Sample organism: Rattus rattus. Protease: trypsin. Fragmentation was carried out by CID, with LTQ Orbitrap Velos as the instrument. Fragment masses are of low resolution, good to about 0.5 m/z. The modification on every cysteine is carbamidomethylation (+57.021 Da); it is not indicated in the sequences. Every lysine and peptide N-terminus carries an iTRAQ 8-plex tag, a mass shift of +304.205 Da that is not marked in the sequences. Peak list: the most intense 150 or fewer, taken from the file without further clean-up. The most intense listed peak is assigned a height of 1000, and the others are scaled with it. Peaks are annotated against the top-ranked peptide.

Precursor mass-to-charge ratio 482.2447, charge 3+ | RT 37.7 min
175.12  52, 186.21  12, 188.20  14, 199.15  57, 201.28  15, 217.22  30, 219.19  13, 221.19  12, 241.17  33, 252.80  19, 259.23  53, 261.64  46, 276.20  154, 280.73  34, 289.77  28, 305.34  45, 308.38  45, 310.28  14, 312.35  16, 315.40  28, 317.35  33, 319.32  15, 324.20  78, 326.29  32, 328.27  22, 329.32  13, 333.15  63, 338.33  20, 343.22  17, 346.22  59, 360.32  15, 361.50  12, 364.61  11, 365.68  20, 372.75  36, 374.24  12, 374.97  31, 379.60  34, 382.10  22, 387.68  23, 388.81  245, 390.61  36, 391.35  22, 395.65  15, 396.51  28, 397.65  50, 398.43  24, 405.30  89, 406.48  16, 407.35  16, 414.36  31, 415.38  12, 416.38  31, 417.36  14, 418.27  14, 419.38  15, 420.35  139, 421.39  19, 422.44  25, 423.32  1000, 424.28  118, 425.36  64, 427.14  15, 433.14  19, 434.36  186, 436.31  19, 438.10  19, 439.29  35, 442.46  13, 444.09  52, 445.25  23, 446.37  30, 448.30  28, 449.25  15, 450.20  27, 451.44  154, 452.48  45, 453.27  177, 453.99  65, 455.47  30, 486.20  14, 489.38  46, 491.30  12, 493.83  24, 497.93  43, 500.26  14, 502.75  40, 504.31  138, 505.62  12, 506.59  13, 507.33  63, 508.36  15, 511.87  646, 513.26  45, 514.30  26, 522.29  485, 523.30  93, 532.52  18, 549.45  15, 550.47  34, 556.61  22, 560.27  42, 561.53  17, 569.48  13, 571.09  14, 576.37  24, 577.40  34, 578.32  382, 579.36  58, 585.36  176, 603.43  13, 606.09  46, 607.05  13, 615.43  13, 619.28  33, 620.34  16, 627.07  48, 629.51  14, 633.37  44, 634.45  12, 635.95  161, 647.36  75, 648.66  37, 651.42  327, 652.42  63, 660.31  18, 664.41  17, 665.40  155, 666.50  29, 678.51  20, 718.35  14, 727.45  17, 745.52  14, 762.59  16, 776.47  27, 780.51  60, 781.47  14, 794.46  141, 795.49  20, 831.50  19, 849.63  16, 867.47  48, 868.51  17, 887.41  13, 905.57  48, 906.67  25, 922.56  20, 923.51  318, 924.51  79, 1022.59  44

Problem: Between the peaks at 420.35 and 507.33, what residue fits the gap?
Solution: That is a gap of 86.98, so it matches serine (S) (residue mass 87.03).

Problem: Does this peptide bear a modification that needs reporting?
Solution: No.

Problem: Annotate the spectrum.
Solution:
mz,ion
423.32,y3
511.87,b7 2+
522.29,y4
578.32,b3
651.42,y5
923.51,b6
388.81,b5-H2O 2+
434.36,y7 2+
453.27,b6-H2O 2+
585.36,b8 2+
635.95,b9 2+
665.40,b4
276.20,y2
794.46,b5
420.35,b1
504.31,y9-H2O 2+ or y4-H2O
424.28,y3 M+1
523.30,y4 M+1
405.30,y3-H2O
924.51,b6 M+1
647.36,b4-H2O
652.42,y5 M+1
507.33,b2
780.51,y6
579.36,b3 M+1
259.23,y2-NH3
175.12,y1
867.47,y7
489.38,b2-H2O
1022.59,b7
326.29,y5 2+
666.50,b4 M+1
795.49,b5 M+1
421.39,b1 M+1
868.51,y7 M+1
406.48,y3-H2O M+1
508.36,b2 M+1
781.47,y6 M+1

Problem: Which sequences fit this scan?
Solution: DSASEEVFTR [99%]